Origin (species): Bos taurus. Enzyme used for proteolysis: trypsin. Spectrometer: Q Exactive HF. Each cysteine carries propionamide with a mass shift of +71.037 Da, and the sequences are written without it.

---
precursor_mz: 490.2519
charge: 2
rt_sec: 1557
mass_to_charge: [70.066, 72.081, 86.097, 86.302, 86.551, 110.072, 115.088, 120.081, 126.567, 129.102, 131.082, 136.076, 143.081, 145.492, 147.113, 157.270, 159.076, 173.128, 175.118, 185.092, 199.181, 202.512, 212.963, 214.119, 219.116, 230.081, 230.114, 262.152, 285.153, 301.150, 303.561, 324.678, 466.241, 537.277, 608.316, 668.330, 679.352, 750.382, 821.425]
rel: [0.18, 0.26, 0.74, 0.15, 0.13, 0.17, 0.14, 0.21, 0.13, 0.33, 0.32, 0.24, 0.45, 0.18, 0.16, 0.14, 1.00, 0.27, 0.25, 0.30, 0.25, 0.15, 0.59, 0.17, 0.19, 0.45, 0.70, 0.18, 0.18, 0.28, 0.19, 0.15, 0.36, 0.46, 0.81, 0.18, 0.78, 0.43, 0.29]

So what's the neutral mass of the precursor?
It comes to 978.489 Da, via (m/z − 1.00728) × 2.

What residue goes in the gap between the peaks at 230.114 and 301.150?
Delta = 71.036; match: alanine (A) (residue mass 71.037).

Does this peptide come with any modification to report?
No, there is none to report.

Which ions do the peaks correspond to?
175.118	y1 +R
262.152	y2 +S
466.241	y4 +FG
537.277	y5 +A
608.316	y6 +A
679.352	y7 +A
750.382	y8 +A
821.425	y9 +A
159.076	b2 +SA
230.114	b3 +A
301.150	b4 +A
131.082	a2
115.088	AA-CO internal
143.081	AA internal
214.119	AAA internal
285.153	AAAA internal
120.081	imm F

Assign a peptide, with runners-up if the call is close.
SAAAAAAFGSR
Posterior probability: 0.99